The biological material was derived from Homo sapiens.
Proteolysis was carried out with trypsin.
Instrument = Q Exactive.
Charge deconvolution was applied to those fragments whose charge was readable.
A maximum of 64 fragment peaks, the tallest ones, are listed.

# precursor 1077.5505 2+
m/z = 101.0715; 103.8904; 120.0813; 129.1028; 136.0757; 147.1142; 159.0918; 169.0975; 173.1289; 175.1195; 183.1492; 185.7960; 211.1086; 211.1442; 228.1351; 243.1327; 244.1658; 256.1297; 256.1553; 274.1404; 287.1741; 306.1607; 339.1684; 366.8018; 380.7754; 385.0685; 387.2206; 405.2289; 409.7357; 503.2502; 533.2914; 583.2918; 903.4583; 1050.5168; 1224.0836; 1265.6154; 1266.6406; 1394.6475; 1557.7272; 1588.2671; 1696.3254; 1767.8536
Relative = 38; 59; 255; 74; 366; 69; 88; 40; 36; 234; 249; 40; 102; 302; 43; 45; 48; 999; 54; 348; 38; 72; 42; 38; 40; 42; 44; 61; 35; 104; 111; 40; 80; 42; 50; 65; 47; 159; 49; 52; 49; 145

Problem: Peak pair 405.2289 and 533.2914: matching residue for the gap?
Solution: Subtraction gives 128.0625, which matches the residue mass of glutamine (Q) (128.0586).

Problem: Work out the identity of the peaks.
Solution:
| m/z | ion |
|---|---|
| 175.1195 | y1 +R |
| 306.1607 | y2 +M |
| 405.2289 | y3 +V |
| 533.2914 | y4 +Q |
| 903.4583 | y7 +QEL |
| 1050.5168 | y8 +F |
| 1265.6154 | y10 +NT |
| 1394.6475 | y11 +E |
| 1557.7272 | y12 +Y |
| 1767.8536 | y14 +PL |
| 274.1404 | b3 +SSV |
| 387.2206 | b4 +L |
| 256.1297 | b3-H2O |
| 183.1492 | internal-LP-CO |
| 211.1442 | internal-LP |
| 228.1351 | internal-QV |
| 243.1327 | internal-EL |
| 503.2502 | internal-PLYE |
| 101.0715 | immonium Q |
| 120.0813 | immonium F |
| 136.0757 | immonium Y |

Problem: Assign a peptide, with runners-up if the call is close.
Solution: SSVLPLYENTFQELQVMR, probability 0.99

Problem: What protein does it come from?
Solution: Protein ITPRID2 (ITPRID2, P28290), residues 948 to 965.

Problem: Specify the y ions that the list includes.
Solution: y1, y2, y3, y4, y7, y8, y10, y11, y12 and y14.

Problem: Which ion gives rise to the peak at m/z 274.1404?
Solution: You are looking at b3 at m/z 274.1404, which corresponds to the first 3 residues (SSV), charge 1+.

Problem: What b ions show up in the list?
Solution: b3 and b4.